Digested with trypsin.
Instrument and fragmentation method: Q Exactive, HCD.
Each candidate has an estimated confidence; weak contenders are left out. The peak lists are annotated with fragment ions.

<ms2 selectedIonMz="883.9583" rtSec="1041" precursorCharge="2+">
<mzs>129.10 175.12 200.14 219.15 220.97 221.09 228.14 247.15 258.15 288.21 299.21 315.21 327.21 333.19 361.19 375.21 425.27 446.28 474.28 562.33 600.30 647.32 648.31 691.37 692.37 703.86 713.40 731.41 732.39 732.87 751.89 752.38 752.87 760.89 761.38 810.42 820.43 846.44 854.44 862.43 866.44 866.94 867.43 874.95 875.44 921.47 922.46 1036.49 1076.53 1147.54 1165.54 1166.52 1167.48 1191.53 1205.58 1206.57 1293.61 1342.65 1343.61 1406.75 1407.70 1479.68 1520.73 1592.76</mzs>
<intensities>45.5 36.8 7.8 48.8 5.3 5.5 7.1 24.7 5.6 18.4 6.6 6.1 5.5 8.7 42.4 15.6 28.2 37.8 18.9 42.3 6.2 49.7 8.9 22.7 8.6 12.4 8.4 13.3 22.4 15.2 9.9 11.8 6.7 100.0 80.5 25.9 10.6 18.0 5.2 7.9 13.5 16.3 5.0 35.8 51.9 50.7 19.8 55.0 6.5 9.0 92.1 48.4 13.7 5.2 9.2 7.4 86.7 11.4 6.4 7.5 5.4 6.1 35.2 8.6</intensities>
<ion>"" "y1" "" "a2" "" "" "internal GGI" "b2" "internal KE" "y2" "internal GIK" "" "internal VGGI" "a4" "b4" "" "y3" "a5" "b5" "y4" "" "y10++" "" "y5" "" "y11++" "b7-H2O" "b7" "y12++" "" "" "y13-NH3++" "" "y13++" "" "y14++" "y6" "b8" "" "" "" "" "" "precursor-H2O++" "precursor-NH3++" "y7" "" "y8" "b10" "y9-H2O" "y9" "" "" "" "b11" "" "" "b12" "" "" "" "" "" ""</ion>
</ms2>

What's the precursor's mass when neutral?
1765.902 Da. Working: subtract the proton mass 1.00728 from the m/z, then multiply by 2.

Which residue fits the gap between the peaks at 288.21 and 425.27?
Subtraction gives 137.06, which matches the residue mass of histidine (H) (137.06).

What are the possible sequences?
{"FVGGIKEDTEEHHLR": 0.99}